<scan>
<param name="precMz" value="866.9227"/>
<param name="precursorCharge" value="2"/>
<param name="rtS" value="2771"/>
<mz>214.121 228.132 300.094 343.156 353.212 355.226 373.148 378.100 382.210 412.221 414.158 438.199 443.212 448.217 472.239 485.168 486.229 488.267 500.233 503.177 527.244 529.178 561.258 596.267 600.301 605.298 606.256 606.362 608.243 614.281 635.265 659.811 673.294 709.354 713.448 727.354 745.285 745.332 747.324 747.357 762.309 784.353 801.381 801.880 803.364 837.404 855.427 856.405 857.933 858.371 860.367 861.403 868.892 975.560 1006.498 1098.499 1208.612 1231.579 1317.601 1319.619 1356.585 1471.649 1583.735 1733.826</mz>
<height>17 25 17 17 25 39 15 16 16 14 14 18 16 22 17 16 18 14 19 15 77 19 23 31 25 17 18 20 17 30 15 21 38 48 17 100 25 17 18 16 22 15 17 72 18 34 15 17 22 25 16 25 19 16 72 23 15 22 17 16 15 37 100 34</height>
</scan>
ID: LNDPSSIQGGFNSGNLL - 80%
Annotation: 228.132 [b2] | 343.156 [b3] | 373.148 [int NSGN] | 414.158 [int NDPS] | 527.244 [b5] | 596.267 [b6-18] | 600.301 [y6-17] | 614.281 [b6] | 709.354 [b7-18] | 727.354 [b7] | 747.357 [y7-17] | 837.404 [b8-18] | 855.427 [b8] | 857.933 [precursor-18(2+)] | 861.403 [y9-17] | 1006.498 [y10] | 1317.601 [b13] | 1471.649 [b15-17] | 1583.735 [b16-18]

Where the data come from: Origin (species): Caulobacter vibrioides NA1000. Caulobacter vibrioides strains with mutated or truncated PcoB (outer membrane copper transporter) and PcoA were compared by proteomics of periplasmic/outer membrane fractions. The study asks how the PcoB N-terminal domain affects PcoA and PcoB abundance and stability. Sample conditions: strain: NA1000; medium: PYE. The proteins were cleaved with trypsin. The spectra were recorded on timsTOF Pro.